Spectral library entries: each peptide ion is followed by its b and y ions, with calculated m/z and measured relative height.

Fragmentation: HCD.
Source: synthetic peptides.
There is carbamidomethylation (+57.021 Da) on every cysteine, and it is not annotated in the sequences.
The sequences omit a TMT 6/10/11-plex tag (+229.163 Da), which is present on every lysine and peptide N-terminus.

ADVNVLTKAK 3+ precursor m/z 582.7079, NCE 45
301.207 (17%) (b1) | 376.276 (30%) (y1) | 402.789 (3%) (y3++) | 416.234 (100%) (b2) | 447.313 (34%) (y2)
453.313 (5%) (y4++) | 509.855 (5%) (y5++) | 515.303 (28%) (b3) | 559.389 (3%) (y6++) | 616.411 (4%) (y7++)
629.346 (84%) (b4) | 665.945 (3%) (y8++) | 685.924 (2%) (b9++) | 723.458 (2%) (y9++) | 728.414 (40%) (b5)
804.571 (7%) (y3) | 841.498 (19%) (b6) | 905.618 (15%) (y4) | 942.546 (6%) (b7) | 1018.703 (10%) (y5)
1117.771 (3%) (y6) | 1231.814 (3%) (y7)

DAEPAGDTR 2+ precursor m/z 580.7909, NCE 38
175.119 (9%) (y1) | 276.167 (100%) (y2) | 345.197 (9%) (b1) | 416.234 (6%) (b2) | 545.277 (37%) (b3)
616.305 (11%) (y6) | 642.330 (2%) (b4) | 713.367 (4%) (b5) | 770.388 (2%) (b6) | 816.385 (7%) (y8)
885.415 (44%) (b7)

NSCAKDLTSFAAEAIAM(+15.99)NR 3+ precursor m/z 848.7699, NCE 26
175.119 (2%) (y1) | 344.213 (1%) (b1) | 507.234 (1%) (y4) | 510.289 (1%) (b5++) | 567.802 (15%) (b6++)
620.318 (1%) (y5) | 624.345 (4%) (b7++) | 674.868 (5%) (b8++) | 691.356 (2%) (y6) | 718.384 (4%) (b9++)
791.919 (4%) (b10++) | 820.398 (1%) (y7) | 827.437 (100%) (b11++) | 862.956 (4%) (b12++) | 891.435 (2%) (y8)
927.477 (5%) (b13++) | 962.472 (2%) (y9) | 962.996 (6%) (b14++) | 1019.538 (3%) (b15++) | 1055.056 (2%) (b16++)
1109.541 (1%) (y10) | 1185.595 (1%) (b18++) | 1196.573 (2%) (y11) | 1297.620 (1%) (y12) | 1410.705 (2%) (y13)

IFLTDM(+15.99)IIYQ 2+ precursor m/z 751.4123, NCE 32
147.076 (57%) (y1) | 310.140 (89%) (y2) | 343.254 (8%) (b1) | 423.224 (3%) (y3) | 490.323 (11%) (b2)
603.407 (24%) (b3) | 704.454 (15%) (b4) | 819.481 (51%) (b5) | 966.517 (100%) (b6) | 1079.601 (80%) (b7)
1192.685 (43%) (b8) | 1355.748 (4%) (b9)

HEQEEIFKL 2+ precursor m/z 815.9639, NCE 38
367.229 (100%) (b1) | 489.360 (48%) (y2) | 496.272 (69%) (b2) | 624.330 (37%) (b3) | 636.428 (70%) (y3)
749.512 (34%) (y4) | 750.417 (25%) (b8++) | 753.373 (35%) (b4) | 878.555 (33%) (y5) | 882.415 (95%) (b5)
995.500 (51%) (b6) | 1007.597 (30%) (y6) | 1135.656 (28%) (y7) | 1142.568 (24%) (b7) | 1264.699 (34%) (y8)

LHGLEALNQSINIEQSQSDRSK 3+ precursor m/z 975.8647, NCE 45
240.660 (6%) (b2++) | 269.171 (16%) (b3++) | 310.208 (10%) (y3++) | 325.713 (11%) (b4++) | 343.254 (100%) (b1)
376.276 (26%) (y1) | 390.234 (48%) (b5++) | 425.753 (51%) (b6++) | 463.308 (19%) (y2) | 480.313 (31%) (b2)
537.335 (41%) (b3) | 539.316 (8%) (b8++) | 603.346 (3%) (b9++) | 619.409 (25%) (y3) | 647.333 (3%) (y9++)
650.419 (24%) (b4) | 734.436 (3%) (y4) | 779.461 (44%) (b5) | 817.439 (3%) (y12++) | 821.468 (4%) (y5)
850.498 (26%) (b6) | 949.526 (4%) (y6) | 963.582 (11%) (b7) | 1036.558 (8%) (y7) | 1077.625 (11%) (b8)
1164.617 (6%) (y8) | 1293.660 (8%) (y9) | 1406.744 (3%) (y10)

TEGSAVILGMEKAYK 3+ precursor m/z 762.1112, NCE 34
331.218 (16%) (b1) | 376.276 (100%) (y1) | 460.260 (18%) (b2) | 484.321 (34%) (y4++) | 539.339 (17%) (y2)
548.842 (7%) (y5++) | 604.314 (12%) (b4) | 610.376 (20%) (y3) | 642.873 (21%) (y7++) | 675.351 (28%) (b5)
699.415 (21%) (y8++) | 755.957 (22%) (y9++) | 774.419 (41%) (b6) | 805.491 (14%) (y10++) | 837.979 (25%) (b12++)
873.497 (13%) (b13++) | 887.504 (27%) (b7) | 913.036 (22%) (y13++) | 955.029 (19%) (b14++) | 967.634 (8%) (y4)
977.558 (14%) (y14++) | 1000.588 (15%) (b8) | 1057.609 (8%) (b9) | 1284.739 (9%) (y7) | 1397.823 (8%) (y8)

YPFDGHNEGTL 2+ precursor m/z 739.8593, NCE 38
132.102 (3%) (y1) | 233.150 (5%) (y2) | 393.234 (68%) (b1) | 473.735 (49%) (b6++) | 490.286 (4%) (b2)
530.756 (64%) (b7++) | 595.277 (25%) (b8++) | 623.788 (18%) (b9++) | 637.355 (11%) (b3) | 670.315 (2%) (y6)
674.312 (2%) (b10++) | 727.337 (2%) (y7) | 752.382 (59%) (b4) | 809.403 (100%) (b5) | 946.462 (11%) (b6)
1060.505 (2%) (b7) | 1086.485 (2%) (y10)

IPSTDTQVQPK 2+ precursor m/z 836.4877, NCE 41
343.254 (55%) (b1) | 376.276 (23%) (y1) | 440.307 (2%) (b2) | 473.328 (100%) (y2) | 527.339 (4%) (b3)
601.387 (8%) (y3) | 628.387 (2%) (b4) | 700.456 (6%) (y4) | 743.414 (13%) (b5) | 828.514 (2%) (y5)
844.461 (5%) (b6) | 929.562 (4%) (y6) | 972.520 (10%) (b7) | 1044.589 (1%) (y7) | 1071.588 (3%) (b8)
1199.647 (2%) (b9) | 1329.721 (3%) (y10)

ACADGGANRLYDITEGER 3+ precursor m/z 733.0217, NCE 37
175.119 (56%) (y1) | 301.207 (11%) (b1) | 304.162 (4%) (y2) | 361.183 (30%) (y3) | 461.238 (11%) (b2)
490.226 (7%) (y4) | 532.275 (4%) (b3) | 551.767 (19%) (b9++) | 591.273 (11%) (y5) | 608.309 (4%) (b10++)
626.320 (4%) (y10++) | 647.302 (63%) (b4) | 689.840 (4%) (b11++) | 704.357 (70%) (y6) | 747.354 (85%) (b12++)
761.345 (15%) (b6) | 775.882 (100%) (y14++) | 803.896 (19%) (b13++) | 819.384 (15%) (y7) | 832.382 (11%) (b7)
833.395 (7%) (y15++) | 854.420 (7%) (b14++) | 918.941 (15%) (b15++) | 947.452 (11%) (b16++) | 948.929 (7%) (y17++)
982.448 (15%) (y8) | 1011.973 (15%) (b17++) | 1095.532 (15%) (y9)